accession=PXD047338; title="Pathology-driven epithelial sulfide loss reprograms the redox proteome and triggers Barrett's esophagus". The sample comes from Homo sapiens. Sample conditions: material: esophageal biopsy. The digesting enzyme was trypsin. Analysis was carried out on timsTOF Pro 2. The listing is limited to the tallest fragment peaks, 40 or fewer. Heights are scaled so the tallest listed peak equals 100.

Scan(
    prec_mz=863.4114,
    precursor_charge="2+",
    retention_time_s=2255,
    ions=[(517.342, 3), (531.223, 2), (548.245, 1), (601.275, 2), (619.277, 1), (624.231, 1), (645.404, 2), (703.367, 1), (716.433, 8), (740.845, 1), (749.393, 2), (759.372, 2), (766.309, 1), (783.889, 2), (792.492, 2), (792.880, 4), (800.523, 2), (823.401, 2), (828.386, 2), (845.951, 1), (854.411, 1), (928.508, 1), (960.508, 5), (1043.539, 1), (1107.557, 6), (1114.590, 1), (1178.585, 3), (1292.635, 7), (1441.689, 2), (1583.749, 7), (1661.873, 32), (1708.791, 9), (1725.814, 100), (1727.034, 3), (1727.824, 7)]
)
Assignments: {"y4": 517.34, "y5 +Q": 645.40, "y6 +A": 716.43, "y8 +ED": 960.51, "y9 +M[+15.9949]": 1107.56, "y10 +A": 1178.59, "y11 +N": 1292.64, "y14 +SGF": 1583.75, "b6": 548.25, "b7 +A": 619.28, "b8 +M[+15.9949]": 766.31, "y9-CH4SO": 1043.54, "y10-CH4SO": 1114.59, "b6-NH3": 531.22, "b7-H2O": 601.28, "precursor-H2O++": 854.41, "precursor": 1725.81}
Proposed sequence: AASGFNAM[+15.9949]EDAQTLRK
Confidence: very high, 99%
Chemical formula: C71H116N22O26S; Monoisotopic mass: 1724.8152 Da; Explained intensity: 67%; Bond coverage: 8 of 15; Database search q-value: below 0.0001; Protein's organism: Homo sapiens; Neutral mass: 1724.808 Da; Residues the ladder does not order: S3-F5, E9-D10, T13-K16